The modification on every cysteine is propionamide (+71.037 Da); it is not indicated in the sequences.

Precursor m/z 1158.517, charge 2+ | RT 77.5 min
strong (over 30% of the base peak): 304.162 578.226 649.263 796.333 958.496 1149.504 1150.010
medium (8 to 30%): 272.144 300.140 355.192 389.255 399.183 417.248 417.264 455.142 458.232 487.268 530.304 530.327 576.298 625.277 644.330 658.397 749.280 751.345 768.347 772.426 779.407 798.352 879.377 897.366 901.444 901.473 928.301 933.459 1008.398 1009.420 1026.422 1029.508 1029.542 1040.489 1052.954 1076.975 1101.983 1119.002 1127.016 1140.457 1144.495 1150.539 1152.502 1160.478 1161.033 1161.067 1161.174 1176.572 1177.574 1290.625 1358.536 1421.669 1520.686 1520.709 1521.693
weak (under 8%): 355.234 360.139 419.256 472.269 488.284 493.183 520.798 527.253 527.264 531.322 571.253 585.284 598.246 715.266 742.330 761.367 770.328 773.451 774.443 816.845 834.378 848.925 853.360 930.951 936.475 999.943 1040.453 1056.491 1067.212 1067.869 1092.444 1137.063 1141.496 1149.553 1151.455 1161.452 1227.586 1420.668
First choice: (+27.99)-LCYDAFTENMAGENQLLER (80%); alternatively LCYDAFT(+27.99)ENMAGENQLLER (10%)
Marked peaks, assuming the first:
304.16  y(2)
355.23  internal QLL
417.25  y(3)
530.33  y(4)
658.40  y(5)
772.43  y(6)
901.47  y(7)
958.50  y(8)
1029.54  y(9)
1149.50  precursor-H2O++
1150.01  precursor-NH3++
1358.54  b(11)

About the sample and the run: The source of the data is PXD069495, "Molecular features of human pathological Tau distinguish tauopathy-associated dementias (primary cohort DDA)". Species sampled: Homo sapiens. Sample details: material: cerebral cortex; clinical group: chronic traumatic encephalopathy; extract: sarkosyl-insoluble fraction. Peptides were produced with trypsin as the protease. Instrument used: timsTOF Pro.